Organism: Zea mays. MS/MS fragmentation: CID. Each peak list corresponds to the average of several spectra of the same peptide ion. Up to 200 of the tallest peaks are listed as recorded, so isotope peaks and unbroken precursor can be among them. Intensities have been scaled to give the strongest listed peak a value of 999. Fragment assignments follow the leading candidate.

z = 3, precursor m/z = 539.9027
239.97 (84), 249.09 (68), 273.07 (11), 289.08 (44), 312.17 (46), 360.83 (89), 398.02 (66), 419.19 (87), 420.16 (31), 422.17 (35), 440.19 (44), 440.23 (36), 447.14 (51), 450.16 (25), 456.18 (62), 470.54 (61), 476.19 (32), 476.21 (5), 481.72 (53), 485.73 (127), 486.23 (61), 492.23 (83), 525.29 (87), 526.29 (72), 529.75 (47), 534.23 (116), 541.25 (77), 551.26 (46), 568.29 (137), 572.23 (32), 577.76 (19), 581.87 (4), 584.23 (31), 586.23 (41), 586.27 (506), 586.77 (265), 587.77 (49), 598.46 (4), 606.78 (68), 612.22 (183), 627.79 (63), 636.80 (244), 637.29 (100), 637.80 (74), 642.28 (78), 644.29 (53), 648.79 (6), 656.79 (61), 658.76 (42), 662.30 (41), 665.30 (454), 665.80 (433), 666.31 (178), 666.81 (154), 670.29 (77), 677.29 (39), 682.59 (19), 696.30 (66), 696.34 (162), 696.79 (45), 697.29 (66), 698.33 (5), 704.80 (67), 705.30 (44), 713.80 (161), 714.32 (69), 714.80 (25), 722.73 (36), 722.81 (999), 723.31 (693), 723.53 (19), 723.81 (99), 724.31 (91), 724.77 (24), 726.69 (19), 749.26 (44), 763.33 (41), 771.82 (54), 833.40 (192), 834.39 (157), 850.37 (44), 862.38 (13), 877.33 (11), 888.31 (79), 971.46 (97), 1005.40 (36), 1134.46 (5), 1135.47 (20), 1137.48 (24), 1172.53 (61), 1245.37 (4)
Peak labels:
312.17: y2 +HR
440.23: y3 +Q
568.29: y4 +Q
696.34: y5 +Q
833.40: y6 +H
485.73: y7++ +H
586.27: y10++ +GGS
636.80: y11++ +T
665.30: y12++ +G
722.81: y13++ +N(deam)
289.08: b2 +(ac)-MN(deam)
447.14: b4 +GT
551.26: y4-NH3
577.76: y10-NH3++
627.79: y11-H2O++
656.79: y12-NH3++
713.80: y13-H2O++
486.23: y7++ isotope
586.77: y10++ isotope
637.29: y11++ isotope
637.80: y11++ 2nd isotope
665.80: y12++ isotope
666.31: y12++ 2nd isotope
666.81: y12++ 3rd isotope
723.31: y13++ isotope
723.81: y13++ 2nd isotope
724.31: y13++ 3rd isotope
834.39: y6 isotope
Assignment: (ac)-MN(deam)GTGGSHHQQQHR
Probability correct: 0.99
Modifications: acetylation on the N-terminus and deamidation on N2
Bonds covered: 10 of 13
Residues whose order the peaks leave open: G5-S7, H13-R14